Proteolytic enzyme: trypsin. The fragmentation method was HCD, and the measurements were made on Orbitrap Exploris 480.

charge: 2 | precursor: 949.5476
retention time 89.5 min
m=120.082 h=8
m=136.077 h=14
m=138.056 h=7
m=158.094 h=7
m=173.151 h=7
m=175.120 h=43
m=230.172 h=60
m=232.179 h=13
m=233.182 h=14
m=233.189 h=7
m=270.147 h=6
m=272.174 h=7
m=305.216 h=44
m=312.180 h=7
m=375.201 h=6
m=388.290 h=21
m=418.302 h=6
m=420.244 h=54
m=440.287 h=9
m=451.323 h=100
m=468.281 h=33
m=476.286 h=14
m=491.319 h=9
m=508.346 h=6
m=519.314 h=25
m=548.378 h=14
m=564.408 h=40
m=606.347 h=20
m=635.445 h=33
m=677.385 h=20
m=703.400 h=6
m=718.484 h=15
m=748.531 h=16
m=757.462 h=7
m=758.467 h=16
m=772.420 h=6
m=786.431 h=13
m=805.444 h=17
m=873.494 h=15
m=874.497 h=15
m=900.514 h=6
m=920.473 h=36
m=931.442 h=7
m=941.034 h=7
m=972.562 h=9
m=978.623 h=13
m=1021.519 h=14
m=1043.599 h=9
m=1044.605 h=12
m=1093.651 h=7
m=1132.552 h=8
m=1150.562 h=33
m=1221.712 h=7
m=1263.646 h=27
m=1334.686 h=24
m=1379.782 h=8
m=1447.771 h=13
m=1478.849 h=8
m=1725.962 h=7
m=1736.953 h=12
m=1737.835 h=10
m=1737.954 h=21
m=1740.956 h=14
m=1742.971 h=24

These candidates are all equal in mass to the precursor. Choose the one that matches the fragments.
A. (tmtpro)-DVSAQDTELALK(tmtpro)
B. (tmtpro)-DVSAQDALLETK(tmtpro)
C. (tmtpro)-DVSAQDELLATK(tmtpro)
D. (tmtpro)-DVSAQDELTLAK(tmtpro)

Chosen: A ((tmtpro)-DVSAQDTELALK(tmtpro)).

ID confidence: 99%
Fragment ions:
| m/z | ion |
|---|---|
| 451.32 | y1 |
| 564.41 | y2 |
| 635.45 | y3 |
| 748.53 | y4 |
| 978.62 | y6 |
| 1093.65 | y7 |
| 1221.71 | y8 |
| 1379.78 | y10 |
| 1478.85 | y11 |
| 420.24 | b1 |
| 519.31 | b2 |
| 606.35 | b3 |
| 677.39 | b4 |
| 805.44 | b5 |
| 920.47 | b6 |
| 1021.52 | b7 |
| 1150.56 | b8 |
| 1263.65 | b9 |
| 1334.69 | b10 |
| 1447.77 | b11 |
| 1132.55 | b8-H2O |
| 491.32 | a2 |
| 941.03 | precursor-NH3(2+) |
| 305.22 | whole tag |